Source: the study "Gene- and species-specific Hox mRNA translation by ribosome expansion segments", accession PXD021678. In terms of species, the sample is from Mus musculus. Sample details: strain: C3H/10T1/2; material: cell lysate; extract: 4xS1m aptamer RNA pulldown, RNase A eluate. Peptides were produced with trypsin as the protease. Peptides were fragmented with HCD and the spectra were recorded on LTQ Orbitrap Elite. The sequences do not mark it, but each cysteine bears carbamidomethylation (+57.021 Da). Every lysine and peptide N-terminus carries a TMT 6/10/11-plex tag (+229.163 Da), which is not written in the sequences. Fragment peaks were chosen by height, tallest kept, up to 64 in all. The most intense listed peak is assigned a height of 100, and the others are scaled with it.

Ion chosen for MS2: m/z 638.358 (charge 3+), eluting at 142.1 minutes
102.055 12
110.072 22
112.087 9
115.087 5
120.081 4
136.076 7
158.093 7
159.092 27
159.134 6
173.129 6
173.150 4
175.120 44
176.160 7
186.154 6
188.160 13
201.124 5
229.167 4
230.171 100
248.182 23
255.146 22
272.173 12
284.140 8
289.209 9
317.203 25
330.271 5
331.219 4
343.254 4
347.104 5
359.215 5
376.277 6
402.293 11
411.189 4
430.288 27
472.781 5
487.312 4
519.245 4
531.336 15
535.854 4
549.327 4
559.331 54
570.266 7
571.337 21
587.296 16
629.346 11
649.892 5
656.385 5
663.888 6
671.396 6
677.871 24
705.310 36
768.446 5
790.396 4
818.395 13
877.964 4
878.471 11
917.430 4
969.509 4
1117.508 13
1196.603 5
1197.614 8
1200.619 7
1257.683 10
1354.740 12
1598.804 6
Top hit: SLEPPSEKPWER
Conf.: 99%
Molecular formula: C81[13C]8H139N19[15N]2O25
Theoretical neutral mass: 1912.0460 Da
Intensity explained: 59%
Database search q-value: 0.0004
Protein's organism: Mus musculus
Residues whose order the peaks leave open: P5-E7, P9-E11
Peak annotations: 102.055: imm(E), 112.087: imm(R-NH3), 158.093: y1-NH3, 159.092: imm(W), 175.120: y1, 230.171: whole tag, 284.140: int(PW), 289.209: a1, 317.203: b1, 402.293: a2, 411.189: int(EPPS), 430.288: b2, 472.781: y5++, 487.312: int(EK), 531.336: a3, 559.331: b3, 570.266: y4-NH3, 587.296: y4, 629.346: y8++, 656.385: b4, 663.888: b8++, 671.396: int(PSEK), 677.871: y9++, 768.446: int(PPSEK), 969.509: b7, 1257.683: y8, 1354.740: y9